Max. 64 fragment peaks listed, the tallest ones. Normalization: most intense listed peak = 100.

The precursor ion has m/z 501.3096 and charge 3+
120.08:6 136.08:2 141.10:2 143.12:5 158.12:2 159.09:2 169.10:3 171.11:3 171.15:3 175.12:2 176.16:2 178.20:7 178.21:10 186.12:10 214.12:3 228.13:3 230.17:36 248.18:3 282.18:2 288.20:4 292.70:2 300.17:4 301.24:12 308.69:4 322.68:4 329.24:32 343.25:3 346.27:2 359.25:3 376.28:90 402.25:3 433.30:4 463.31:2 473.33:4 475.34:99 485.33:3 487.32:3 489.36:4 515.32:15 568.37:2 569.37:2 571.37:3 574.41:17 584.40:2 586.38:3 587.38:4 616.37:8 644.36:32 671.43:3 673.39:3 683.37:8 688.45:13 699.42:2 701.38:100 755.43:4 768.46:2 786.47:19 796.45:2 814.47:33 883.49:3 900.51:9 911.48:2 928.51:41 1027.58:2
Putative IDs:
1) (tmt)-VWEGLNVVK(tmt) - almost certain
Mods: a TMT 6/10/11-plex tag on the N-terminus and a TMT 6/10/11-plex tag on K9
Theoretical neutral mass: 1500.9070 Da
Error: -0.0 ppm
Backbone bonds with an ion: 8 of 8
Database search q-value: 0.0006
Specificity: one end was not made by the enzyme
Annotated peaks:
143.12: int GL-CO
159.09: Imm-W
171.11: int GL
186.12: int NV-CO
214.12: int NV
228.13: int LN
230.17: cleaved tag
301.24: a1
329.24: b1
359.25: y1-NH3
376.28: y1
475.34: y2
487.32: a2
515.32: b2
574.41: y3
616.37: a3
644.36: b3
671.43: y4-NH3
673.39: a4
683.37: b4-H2O
688.45: y4
701.38: b4
786.47: a5
796.45: b5-H2O
814.47: b5
900.51: a6
911.48: b6-NH3
928.51: b6
1027.58: b7

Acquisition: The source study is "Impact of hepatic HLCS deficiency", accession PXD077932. Sample species: Mus musculus. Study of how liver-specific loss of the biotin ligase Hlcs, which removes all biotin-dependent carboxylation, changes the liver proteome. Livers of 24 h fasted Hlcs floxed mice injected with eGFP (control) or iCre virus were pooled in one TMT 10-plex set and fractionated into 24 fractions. Sample details: run type: fraction series; material: liver; genotype: Hlcs floxed; time: 24 h fasted; tmt mix: eGFP-injected control and iCre-injected Hlcs liver knockout; fraction: 11. enzyme=trypsin. Spectra were acquired by HCD fragmentation; the instrument was Orbitrap Fusion Lumos.